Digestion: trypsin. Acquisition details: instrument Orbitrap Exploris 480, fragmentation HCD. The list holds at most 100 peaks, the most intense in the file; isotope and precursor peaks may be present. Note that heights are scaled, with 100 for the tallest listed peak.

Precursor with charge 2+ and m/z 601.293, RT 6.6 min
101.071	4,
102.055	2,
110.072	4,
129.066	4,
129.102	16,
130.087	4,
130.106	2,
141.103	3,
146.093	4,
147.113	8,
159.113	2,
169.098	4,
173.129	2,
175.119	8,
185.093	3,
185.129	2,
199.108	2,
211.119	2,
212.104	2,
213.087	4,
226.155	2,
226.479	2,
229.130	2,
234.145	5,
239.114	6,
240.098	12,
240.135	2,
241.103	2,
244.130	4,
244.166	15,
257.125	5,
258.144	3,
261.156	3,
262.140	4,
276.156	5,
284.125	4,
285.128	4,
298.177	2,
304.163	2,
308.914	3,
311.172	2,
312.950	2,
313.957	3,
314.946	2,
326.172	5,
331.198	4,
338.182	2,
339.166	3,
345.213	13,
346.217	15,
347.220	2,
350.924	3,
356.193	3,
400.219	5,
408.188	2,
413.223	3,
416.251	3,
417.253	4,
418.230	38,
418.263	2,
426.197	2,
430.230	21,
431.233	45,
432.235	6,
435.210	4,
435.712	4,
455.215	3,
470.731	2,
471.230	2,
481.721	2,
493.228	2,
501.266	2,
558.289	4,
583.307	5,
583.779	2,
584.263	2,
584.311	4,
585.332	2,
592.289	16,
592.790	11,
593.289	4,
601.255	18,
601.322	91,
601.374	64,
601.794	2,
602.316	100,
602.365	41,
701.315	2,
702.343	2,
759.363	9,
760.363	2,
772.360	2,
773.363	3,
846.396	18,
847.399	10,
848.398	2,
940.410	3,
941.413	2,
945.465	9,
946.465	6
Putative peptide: QQVSGGNEASPK (99%)
Modified residues: none
Matched intensity: 23%
Cleavages seen: 7 of 11
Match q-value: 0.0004
Peak identities: 101.071 -> a1; 102.055 -> Imm-E; 129.102 -> y1-H2O; 130.087 -> y1-NH3; 130.106 -> y1-H2O M+1; 147.113 -> y1; 226.155 -> y2-H2O; 229.130 -> a2; 239.114 -> b2-H2O; 240.098 -> b2-NH3; 241.103 -> b2-NH3 M+1; 244.130 -> internal VSG; 244.166 -> y2; 257.125 -> b2; 331.198 -> y3; 338.182 -> b3-H2O; 339.166 -> b3-NH3; 356.193 -> b3; 426.197 -> b4-NH3; 592.289 -> precursor-H2O 2+; 592.790 -> precursor-H2O 2+ M+1; 593.289 -> precursor-H2O 2+ M+2; 702.343 -> y7; 759.363 -> y8; 760.363 -> y8 M+1; 846.396 -> y9; 847.399 -> y9 M+1; 848.398 -> y9 M+2; 940.410 -> b10-H2O; 941.413 -> b10-H2O M+1; 945.465 -> y10; 946.465 -> y10 M+1